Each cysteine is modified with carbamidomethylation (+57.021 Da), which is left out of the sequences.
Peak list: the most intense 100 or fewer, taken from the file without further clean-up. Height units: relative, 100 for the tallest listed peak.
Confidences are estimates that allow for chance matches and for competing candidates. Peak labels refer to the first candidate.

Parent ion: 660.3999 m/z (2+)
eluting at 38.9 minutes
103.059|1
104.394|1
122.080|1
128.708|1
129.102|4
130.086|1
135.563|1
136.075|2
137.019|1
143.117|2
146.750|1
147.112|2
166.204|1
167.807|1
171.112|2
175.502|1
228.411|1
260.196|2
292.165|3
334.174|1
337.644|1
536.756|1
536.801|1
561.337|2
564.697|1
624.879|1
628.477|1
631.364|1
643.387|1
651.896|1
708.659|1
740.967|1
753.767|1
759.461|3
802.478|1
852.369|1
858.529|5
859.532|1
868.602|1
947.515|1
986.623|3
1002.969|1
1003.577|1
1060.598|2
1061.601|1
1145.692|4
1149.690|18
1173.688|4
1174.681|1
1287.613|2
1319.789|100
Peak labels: 129.102 y1-H2O, 130.086 y1-NH3, 136.075 Imm-Y, 143.117 a2, 147.112 y1, 171.112 b2, 260.196 y2, 334.174 b3, 561.337 b5, 624.879 y10++, 631.364 y5, 759.461 y6, 858.529 y7, 859.532 y7 isotope, 947.515 b8, 986.623 y8, 1060.598 b9, 1061.601 b9 isotope, 1145.692 a10, 1149.690 y9, 1173.688 b10, 1319.789 parent
Candidates, best first:
#1 AVYKVKEELLK: 99%
Formula: C62H106N14O17; Calculated monoisotopic mass: 1318.7860 Da; Explained intensity: 86%; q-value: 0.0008; Protein's organism: Homo sapiens; Measured neutral mass: 1318.785 Da

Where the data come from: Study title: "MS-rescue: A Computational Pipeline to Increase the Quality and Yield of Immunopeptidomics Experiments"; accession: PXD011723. This one is from Homo sapiens. Was there a digestion step? No, the peptides were measured without protease treatment. Instrument: Orbitrap Fusion Lumos.